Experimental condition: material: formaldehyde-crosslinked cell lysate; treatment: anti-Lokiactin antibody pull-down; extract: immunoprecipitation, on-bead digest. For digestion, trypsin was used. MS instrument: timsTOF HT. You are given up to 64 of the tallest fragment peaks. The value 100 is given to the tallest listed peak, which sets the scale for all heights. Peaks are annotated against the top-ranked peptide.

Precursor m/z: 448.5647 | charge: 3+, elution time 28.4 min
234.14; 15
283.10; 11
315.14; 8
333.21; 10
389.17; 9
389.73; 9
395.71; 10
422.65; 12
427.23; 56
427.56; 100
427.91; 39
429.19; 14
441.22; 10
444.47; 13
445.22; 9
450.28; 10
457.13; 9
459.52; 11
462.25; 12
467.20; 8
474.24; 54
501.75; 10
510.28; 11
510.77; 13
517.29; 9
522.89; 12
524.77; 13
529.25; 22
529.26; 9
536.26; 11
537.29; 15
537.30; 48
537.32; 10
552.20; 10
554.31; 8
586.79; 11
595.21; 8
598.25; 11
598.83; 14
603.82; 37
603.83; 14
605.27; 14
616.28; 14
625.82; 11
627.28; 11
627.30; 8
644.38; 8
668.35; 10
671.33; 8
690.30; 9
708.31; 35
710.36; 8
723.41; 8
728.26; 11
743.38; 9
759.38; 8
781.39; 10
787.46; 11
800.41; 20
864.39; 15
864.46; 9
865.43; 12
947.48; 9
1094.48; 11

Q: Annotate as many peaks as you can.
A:
234.14	y(2) +SK
333.21	y(3) +V
537.30	y(5) +GF
723.41	y(7) +SV
517.29	y(10)²⁺ +RPG
598.83	y(11)²⁺ +Y
467.20	b(3) +M[Oxidation]YR
708.31	b(6) +PGS
864.39	b(8) +VG
690.30	b(6)-H2O
743.38	b(7)-CH4SO
427.23	parent-CH4SO³⁺

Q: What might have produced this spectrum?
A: M[Oxidation]YRPGSVGFVSK [firm]

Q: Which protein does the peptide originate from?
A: ATP citrate synthase (NEF87_000072, A0ABY6HJT3), residues 167 to 178.